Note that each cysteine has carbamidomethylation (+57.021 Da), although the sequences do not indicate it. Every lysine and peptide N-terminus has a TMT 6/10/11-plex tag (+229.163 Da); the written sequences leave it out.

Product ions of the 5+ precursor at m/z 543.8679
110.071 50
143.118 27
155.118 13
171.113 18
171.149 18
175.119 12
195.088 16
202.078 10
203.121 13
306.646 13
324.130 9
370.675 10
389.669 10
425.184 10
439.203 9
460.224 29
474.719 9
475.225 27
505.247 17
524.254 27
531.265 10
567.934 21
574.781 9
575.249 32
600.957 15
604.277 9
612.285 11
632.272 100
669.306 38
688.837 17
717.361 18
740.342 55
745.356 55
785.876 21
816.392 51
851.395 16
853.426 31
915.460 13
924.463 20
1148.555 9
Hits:
1) N[Deamidated]DN[Deamidated]GLAVVMGHEVSHALAGHGNER, firm, 98%
Calculated monoisotopic mass: 2714.3034 Da
Mass error: -0.1 ppm
Explained intensity: 90%
Backbone bonds with an ion: 19 of 23
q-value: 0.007
From protein: Peptidase M48 (AOB46_09755, A0A0N0IWM6)
Residues whose order the peaks leave open: N1-D2, E12-V13, G21-E23
Assigned peaks: b4 (632.272), y7 (740.342), b5 (745.356), b6 (816.392), Imm-H (110.071), y6 (669.306), b3 (575.249), y8 (853.426), b2 (460.224), y15^3+ (524.254), y4 (475.225), GL-CO internal (143.118), y16^3+ (567.934), y15^2+ (785.876), y9 (924.463), GL internal (171.113), a5 (717.361), y14^3+ (505.247), y13^2+ (688.837), GH internal (195.088), y16^2+ (851.395), y17^3+ (600.957), b7 (915.460), y5^2+ (306.646), y1 (175.119), y5 (612.285), y10^2+ (531.265), y7^2+ (370.675), y11 (1148.555), GHE internal (324.130), a4 (604.277), y11^2+ (574.781)

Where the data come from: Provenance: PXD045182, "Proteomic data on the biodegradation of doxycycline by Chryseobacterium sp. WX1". The sample was prepared from Chryseobacterium sp. P567. Proteolysis: trypsin. Setup: Orbitrap Exploris 480, HCD.